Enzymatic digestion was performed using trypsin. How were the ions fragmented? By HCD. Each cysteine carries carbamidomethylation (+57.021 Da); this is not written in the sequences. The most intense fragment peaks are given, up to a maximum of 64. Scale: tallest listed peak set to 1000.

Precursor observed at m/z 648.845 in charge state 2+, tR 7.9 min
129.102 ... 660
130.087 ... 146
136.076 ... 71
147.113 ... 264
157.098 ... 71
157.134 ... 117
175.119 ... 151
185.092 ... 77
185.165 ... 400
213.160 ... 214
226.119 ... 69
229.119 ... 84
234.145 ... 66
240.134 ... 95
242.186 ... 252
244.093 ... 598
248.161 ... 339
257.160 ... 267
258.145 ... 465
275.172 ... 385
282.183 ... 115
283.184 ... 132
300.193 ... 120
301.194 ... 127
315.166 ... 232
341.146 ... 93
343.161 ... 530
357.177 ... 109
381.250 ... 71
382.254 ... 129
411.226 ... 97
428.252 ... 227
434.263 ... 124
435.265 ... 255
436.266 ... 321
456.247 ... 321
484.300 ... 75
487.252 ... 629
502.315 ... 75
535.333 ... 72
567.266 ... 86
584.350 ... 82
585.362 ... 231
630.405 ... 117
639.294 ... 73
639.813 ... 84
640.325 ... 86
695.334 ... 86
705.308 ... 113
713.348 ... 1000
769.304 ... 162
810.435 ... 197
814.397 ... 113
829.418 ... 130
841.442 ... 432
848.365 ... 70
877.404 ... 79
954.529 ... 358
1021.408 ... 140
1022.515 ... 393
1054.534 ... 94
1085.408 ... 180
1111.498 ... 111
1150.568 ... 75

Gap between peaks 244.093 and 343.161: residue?
With a residue mass of 99.068, valine (V) matches the gap of 99.068.

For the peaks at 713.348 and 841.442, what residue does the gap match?
Gap 128.094: lysine (K), residue mass 128.095.

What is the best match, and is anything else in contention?
- GGEVLKPEPDQK - near certain

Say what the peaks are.
147.113: y1 +K, 275.172: y2 +Q, 487.252: y4 +PD, 713.348: y6 +PE, 357.177: y6^2, 841.442: y7 +K, 954.529: y8 +L, 244.093: b3 +GGE, 343.161: b4 +V, 456.247: b5 +L, 810.435: b8 +KPE, 1022.515: b10 +PD, 1150.568: b11 +Q, 129.102: y1-H2O, 130.087: y1-NH3, 257.160: y2-H2O, 258.145: y2-NH3, 695.334: y6-H2O, 315.166: a4, 428.252: a5, 640.325: precursor-NH3^2, 185.165: internal VL-CO, 213.160: internal VL, 229.119: internal EV, 242.186: internal LK, 341.146: internal PDQ

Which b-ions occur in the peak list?
b3, b4, b5, b8, b10 and b11.